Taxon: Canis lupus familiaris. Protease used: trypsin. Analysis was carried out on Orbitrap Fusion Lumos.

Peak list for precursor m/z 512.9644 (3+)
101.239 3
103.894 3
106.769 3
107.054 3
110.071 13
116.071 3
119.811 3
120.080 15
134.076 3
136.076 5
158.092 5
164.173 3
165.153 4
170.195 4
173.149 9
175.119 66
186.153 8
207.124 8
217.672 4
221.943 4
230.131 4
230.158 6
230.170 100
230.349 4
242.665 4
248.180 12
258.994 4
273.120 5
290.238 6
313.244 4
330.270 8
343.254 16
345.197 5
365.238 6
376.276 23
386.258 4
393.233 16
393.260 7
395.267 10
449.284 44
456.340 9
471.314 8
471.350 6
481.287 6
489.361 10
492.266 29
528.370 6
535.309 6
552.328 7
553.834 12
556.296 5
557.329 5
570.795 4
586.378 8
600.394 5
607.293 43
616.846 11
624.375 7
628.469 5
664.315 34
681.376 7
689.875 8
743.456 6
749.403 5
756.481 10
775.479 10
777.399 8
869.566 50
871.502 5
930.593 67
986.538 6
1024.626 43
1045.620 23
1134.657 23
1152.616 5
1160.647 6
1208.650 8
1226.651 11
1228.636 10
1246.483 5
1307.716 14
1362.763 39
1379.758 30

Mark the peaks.
y1 at 175.119, y6 at 930.593, y7 at 1045.620, y8 at 1160.647, b2 at 492.266, b3 at 607.293, b4 at 664.315, b5 at 777.399, b6 at 1134.657, b7²⁺ at 624.375, b8 at 1362.763, y1-NH3 at 158.092, y2-NH3 at 273.120, y4-NH3 at 743.456, a5 at 749.403, internal GIK[TMT6plex] at 528.370, internal K[TMT6plex]LD at 586.378, Imm-F at 120.080, intact tag at 230.170

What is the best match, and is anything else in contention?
{"[TMT6plex]-FDDGIK[TMT6plex]LDR": "99%"}

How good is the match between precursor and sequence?
That is an error of 0.0 ppm, since the calculated m/z is 512.9644.

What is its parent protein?
Trimethylguanosine synthase (TGS1, A0A8C0TW44), residues 657 to 665.

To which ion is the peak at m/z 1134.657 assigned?
The annotation at m/z 1134.657 is b6, which stands for the first 6 residues (FDDGIK), charge 1+.